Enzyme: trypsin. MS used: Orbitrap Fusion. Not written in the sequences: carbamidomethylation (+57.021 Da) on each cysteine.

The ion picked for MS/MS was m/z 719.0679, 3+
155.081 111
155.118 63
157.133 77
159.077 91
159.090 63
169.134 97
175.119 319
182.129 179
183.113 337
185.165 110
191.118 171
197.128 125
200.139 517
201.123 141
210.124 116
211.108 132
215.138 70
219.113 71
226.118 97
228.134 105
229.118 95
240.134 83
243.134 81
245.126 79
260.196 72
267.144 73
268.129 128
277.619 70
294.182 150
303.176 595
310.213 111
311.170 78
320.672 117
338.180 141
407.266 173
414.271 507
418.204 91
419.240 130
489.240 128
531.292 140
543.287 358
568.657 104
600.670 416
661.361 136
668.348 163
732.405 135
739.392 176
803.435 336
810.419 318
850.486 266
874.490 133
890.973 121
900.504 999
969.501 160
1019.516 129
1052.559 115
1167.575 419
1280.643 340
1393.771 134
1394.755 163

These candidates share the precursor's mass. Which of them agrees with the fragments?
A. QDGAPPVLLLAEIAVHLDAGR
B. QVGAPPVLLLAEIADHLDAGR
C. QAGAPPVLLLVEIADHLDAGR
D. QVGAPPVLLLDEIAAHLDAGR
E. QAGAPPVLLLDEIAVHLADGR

The peptide is QVGAPPVLLLDEIAAHLDAGR (D). Matched b and y ions: 5 for A, 10 for B, 5 for C, 12 for D and 4 for E.

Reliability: confident, 99%
Fragment ions:
mz,ion
169.134,int PV-CO
175.119,y1
197.128,int PV
200.139,a2
201.123,int LD-CO
210.124,b2-H2O
211.108,b2-NH3
215.138,int EI-CO
226.118,int GAP
228.134,b2
229.118,int LD
243.134,int EI
267.144,b3-H2O
268.129,b3-NH3
294.182,int PPV
303.176,y3
310.213,int PVL
338.180,b4-H2O
407.266,int PPVL
418.204,y4
531.292,y5
668.348,y6
739.392,y7
810.419,y8
900.504,y17 2+
1052.559,y10
1167.575,y11
1280.643,y12